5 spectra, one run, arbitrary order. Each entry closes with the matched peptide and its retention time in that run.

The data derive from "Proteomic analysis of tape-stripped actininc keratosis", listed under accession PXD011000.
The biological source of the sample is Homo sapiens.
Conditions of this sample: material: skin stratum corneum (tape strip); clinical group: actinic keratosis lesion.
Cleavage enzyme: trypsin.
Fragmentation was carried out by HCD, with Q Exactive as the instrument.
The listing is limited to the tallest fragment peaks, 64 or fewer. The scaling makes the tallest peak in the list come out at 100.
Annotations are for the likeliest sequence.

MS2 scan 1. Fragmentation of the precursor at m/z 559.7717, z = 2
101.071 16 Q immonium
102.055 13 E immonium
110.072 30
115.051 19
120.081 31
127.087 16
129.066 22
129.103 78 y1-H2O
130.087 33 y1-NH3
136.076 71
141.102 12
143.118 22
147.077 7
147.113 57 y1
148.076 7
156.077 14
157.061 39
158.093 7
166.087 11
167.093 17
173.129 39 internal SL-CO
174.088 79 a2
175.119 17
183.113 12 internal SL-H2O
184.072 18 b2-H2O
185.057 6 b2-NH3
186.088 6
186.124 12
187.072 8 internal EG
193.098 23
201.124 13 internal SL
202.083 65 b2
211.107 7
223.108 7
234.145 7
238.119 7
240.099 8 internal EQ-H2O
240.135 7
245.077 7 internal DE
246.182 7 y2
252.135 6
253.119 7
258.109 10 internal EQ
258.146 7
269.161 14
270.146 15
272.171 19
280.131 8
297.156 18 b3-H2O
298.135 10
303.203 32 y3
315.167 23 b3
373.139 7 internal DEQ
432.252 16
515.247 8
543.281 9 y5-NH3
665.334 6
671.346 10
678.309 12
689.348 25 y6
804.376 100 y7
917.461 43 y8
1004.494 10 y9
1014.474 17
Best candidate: NSLDEQEGVK
Estimated confidence: firm
tR = 48.1 min

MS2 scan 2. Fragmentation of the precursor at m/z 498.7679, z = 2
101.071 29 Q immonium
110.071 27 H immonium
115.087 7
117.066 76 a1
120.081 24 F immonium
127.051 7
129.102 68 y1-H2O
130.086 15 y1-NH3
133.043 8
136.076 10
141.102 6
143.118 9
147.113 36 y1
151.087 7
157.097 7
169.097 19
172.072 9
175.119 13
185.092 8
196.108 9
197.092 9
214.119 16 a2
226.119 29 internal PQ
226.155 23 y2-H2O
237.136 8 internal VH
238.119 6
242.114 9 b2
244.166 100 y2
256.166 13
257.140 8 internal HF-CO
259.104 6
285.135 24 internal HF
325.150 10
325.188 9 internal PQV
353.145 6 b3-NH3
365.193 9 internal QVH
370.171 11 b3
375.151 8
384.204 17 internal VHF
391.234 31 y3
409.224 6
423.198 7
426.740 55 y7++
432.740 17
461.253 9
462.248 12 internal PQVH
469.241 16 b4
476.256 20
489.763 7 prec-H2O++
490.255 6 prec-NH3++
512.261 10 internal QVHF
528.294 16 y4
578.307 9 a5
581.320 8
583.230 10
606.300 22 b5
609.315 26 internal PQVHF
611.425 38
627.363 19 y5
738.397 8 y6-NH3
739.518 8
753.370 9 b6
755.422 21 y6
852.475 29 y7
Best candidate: (cam)-SPQVHFPK
Estimated confidence: good
tR = 66.7 min

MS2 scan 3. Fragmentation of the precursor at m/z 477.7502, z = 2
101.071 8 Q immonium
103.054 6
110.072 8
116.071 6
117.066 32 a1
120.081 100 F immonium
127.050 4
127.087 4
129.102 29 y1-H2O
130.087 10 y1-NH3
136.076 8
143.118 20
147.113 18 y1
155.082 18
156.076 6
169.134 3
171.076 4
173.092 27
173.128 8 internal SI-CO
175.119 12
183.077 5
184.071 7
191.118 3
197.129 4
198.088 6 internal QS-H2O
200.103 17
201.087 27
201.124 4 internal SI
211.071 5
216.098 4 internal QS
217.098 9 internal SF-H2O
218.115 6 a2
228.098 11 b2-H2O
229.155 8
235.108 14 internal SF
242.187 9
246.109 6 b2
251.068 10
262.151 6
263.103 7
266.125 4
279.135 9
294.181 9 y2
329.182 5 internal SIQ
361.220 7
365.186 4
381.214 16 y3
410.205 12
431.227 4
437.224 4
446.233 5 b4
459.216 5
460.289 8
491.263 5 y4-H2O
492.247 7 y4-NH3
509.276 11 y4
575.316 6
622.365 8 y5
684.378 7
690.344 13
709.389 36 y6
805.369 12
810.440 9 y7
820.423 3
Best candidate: (cam)-STSIQSFK
Estimated confidence: good
tR = 60.7 min

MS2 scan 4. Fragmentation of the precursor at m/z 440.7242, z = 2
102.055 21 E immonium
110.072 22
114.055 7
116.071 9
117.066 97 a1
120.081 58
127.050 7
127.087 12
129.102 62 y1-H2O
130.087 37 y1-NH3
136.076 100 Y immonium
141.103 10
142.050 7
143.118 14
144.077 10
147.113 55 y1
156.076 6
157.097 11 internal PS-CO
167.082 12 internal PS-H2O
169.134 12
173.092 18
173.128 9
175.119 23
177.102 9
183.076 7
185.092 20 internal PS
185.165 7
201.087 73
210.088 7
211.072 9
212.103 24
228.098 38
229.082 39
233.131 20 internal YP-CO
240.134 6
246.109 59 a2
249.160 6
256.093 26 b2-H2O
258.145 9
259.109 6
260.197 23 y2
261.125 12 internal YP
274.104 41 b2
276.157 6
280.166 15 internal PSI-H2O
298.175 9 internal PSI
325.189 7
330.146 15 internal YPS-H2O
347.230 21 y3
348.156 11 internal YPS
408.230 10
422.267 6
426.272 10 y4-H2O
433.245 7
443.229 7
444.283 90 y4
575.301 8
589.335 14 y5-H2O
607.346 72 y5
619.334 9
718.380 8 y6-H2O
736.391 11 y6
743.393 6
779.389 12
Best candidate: (cam)-SEYPSIK
Estimated confidence: good
tR = 59.8 min

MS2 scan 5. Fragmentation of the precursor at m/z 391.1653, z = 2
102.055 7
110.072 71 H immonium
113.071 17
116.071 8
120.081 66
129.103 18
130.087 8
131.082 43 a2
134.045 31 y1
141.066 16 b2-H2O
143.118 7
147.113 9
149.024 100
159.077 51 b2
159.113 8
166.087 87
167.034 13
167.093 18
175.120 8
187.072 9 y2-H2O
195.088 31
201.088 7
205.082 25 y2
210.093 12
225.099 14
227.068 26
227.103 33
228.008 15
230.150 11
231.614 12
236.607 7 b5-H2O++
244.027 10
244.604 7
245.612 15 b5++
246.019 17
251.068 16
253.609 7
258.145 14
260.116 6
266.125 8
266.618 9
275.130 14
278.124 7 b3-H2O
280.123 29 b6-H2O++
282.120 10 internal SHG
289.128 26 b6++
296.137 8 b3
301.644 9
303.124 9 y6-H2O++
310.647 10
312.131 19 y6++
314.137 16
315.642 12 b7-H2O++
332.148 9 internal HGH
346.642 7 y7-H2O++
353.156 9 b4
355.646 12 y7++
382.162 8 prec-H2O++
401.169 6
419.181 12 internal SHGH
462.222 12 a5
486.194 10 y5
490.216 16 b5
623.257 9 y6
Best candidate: ASHGHSAD
Estimated confidence: firm
tR = 20.6 min